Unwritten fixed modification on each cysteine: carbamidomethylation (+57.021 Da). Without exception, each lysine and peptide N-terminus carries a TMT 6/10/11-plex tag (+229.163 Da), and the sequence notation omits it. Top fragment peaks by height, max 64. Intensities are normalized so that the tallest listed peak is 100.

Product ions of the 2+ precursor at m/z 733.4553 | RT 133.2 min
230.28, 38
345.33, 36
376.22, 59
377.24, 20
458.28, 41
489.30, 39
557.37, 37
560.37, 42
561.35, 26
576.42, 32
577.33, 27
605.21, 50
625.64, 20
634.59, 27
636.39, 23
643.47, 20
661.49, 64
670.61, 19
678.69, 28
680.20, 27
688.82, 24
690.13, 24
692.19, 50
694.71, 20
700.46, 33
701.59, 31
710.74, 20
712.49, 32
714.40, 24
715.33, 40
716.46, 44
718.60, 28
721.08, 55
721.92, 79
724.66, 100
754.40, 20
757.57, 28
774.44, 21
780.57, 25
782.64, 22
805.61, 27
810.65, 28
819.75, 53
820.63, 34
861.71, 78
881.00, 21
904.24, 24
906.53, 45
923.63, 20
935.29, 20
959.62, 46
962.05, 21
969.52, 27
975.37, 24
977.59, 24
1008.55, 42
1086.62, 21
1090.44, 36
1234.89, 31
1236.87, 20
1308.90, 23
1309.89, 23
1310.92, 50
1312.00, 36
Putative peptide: DLFSLTAIK (0.99)
Mods: only the fixed ones | Chemical formula: C63[13C]8H118N12[15N]2O18 | Bond coverage: 8 of 8 | Species: Paratrimastix pyriformis | Neutral mass: 1464.896 Da | Order not fixed by the main ion series: none
Annotation:
y1+: 376.22
y2+: 489.30
y3+: 560.37
y4+: 661.49
y5+: 774.44
y6+: 861.71
y7+: 1008.55
b1+: 345.33
b2+: 458.28
b3+: 605.21
b4+: 692.19
b5+: 805.61
b6+: 906.53
b7+: 977.59
b8+: 1090.44
y4-H2O+: 643.47
prec-H2O++: 724.66
y1+ isotope: 377.24

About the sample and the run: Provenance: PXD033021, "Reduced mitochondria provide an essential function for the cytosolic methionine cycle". The sample was taken from Paratrimastix pyriformis. The sample: material: cells; tmt channels: differential centrifugation subcellular fractions (LOPIT). Enzyme: trypsin. Fragmentation was carried out by CID, with Orbitrap Fusion as the instrument. Fragment tolerance: 0.5 m/z.